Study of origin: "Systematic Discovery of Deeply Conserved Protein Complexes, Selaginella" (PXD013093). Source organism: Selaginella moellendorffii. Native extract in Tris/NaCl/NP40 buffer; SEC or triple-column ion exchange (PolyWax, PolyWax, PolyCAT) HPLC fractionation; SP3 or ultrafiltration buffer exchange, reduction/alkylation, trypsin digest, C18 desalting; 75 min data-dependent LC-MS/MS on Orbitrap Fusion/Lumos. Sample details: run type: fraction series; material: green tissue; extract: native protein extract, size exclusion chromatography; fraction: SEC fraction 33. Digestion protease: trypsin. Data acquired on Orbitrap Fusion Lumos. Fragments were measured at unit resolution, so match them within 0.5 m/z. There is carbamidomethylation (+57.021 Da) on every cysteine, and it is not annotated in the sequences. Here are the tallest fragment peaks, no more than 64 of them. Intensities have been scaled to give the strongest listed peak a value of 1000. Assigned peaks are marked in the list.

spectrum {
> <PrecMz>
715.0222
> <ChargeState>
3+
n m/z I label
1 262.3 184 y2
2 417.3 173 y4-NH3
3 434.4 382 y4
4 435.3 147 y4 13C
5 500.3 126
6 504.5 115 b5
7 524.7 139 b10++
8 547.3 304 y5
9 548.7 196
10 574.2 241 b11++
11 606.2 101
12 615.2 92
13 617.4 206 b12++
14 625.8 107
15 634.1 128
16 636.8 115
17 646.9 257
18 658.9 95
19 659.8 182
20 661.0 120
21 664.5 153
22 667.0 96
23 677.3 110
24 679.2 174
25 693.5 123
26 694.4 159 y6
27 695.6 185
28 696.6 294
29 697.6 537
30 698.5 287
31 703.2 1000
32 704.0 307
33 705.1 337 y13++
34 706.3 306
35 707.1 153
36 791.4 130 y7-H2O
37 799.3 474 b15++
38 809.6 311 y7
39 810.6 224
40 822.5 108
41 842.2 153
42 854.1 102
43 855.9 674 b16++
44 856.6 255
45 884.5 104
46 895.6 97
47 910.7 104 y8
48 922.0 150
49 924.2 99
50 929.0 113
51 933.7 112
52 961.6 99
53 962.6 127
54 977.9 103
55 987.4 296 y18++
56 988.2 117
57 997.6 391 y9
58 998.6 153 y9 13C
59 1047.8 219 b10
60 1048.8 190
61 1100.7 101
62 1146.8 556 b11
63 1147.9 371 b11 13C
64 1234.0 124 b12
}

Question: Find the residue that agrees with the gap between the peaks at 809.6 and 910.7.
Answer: Difference 101.1, in line with threonine (T) (residue mass 101.0).

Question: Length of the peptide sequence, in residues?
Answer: Residue count: 20.

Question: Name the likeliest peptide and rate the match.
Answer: GILGYTEEALVSTDFIGDSR
Est. probability: 99%

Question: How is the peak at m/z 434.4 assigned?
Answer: m/z 434.4 is due to y4, that is, the last 4 residues (GDSR), charge 1+.

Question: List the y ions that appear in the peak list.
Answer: y2, y4, y5, y6, y7, y8, y9, y13 and y18.

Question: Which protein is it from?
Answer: Glyceraldehyde-3-phosphate dehydrogenase (SELMODRAFT_175430, D8RYE0), residues 278 to 297.